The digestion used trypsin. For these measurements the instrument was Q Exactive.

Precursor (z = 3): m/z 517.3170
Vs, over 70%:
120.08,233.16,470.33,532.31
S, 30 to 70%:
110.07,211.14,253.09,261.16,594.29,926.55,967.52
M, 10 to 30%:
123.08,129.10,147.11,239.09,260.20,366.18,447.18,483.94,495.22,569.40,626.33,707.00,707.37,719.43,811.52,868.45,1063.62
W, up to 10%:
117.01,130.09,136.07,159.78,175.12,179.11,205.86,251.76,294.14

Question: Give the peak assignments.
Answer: [(147.11, "y1 +K"), (260.20, "y2 +L"), (470.33, "y4 +PL"), (569.40, "y5 +V"), (811.52, "y7 +LE"), (926.55, "y8 +D"), (1063.62, "y9 +H"), (532.31, "y9^2+"), (261.16, "b2 +IF"), (129.10, "y1-18"), (130.09, "y1-17"), (233.16, "a2"), (211.14, "internal-PL"), (253.09, "internal-HD"), (366.18, "internal-IHD"), (495.22, "internal-HDLE"), (110.07, "Imm-H"), (120.08, "Imm-F")]

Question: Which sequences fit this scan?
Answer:
1. IFLIHDLEVPLLK 98%

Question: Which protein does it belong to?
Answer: RNA helicase (MEDL_52177, A0A8S3UBJ2), residues 1309 to 1321; it is shared, with other genes numbering 2.

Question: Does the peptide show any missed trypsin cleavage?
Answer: None present.

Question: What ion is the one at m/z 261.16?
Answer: The ion b2 accounts for m/z 261.16: the first 2 residues (IF), charge 1+.

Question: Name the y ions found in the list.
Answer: y1, y2, y4, y5, y7, y8 and y9.